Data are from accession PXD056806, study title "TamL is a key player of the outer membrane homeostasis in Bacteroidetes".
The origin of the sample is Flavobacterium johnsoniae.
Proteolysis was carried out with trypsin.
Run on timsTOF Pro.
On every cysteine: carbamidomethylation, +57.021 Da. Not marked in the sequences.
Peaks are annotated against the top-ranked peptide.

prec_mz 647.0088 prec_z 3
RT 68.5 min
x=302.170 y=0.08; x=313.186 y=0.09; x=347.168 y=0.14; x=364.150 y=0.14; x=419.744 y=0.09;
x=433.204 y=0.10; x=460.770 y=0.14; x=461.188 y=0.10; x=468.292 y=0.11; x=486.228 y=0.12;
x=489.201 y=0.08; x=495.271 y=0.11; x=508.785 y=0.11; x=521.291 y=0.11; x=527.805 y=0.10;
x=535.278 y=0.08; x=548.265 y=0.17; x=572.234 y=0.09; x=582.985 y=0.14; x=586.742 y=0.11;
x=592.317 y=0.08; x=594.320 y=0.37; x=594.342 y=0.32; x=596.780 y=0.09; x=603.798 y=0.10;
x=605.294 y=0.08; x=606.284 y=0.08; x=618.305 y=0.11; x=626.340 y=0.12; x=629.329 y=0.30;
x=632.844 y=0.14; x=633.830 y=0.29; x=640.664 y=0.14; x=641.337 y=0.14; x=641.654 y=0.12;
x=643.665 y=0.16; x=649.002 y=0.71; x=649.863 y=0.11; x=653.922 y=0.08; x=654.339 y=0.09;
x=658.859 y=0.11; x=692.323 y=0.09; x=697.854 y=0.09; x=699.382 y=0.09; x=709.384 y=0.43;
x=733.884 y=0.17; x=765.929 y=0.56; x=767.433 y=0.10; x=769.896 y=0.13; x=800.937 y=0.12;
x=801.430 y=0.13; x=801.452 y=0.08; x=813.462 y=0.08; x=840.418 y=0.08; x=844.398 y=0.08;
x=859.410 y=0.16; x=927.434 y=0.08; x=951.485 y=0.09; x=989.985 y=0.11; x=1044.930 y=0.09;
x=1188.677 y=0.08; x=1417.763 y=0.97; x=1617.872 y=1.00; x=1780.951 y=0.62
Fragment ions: 594.342 y(10)^2 | 658.859 y(11)^2 | 1417.763 y(12) | 709.384 y(12)^2 | 765.929 y(13)^2 | 1617.872 y(14) | 1780.951 y(15) | 594.320 y(15)^3 | 649.863 y(11)-H2O^2 | 800.937 y(14)-NH3^2 | 605.294 b(6)-H2O | 641.337 precursor-NH3^3 | 302.170 internal SLT | 364.150 internal FDT | 468.292 internal PTIR
Peptide call: GTYSLTQ[+0.9840]PTIRPIFDTK [0.85]; else another sequence or form [0.15]
Mods: deamidation on Q7; Formula: C88H139N21O28; Monoisotopic mass: 1938.0098 Da; Mass error: -2.7 ppm; Bond coverage: 6 of 16; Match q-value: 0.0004; Protein match: Quinol:cytochrome c oxidoreductase iron-sulfur protein (SAMN05444388_101280, A0A1M5G6W1); Taxon: Flavobacterium johnsoniae; Measured neutral mass: 1938.005 Da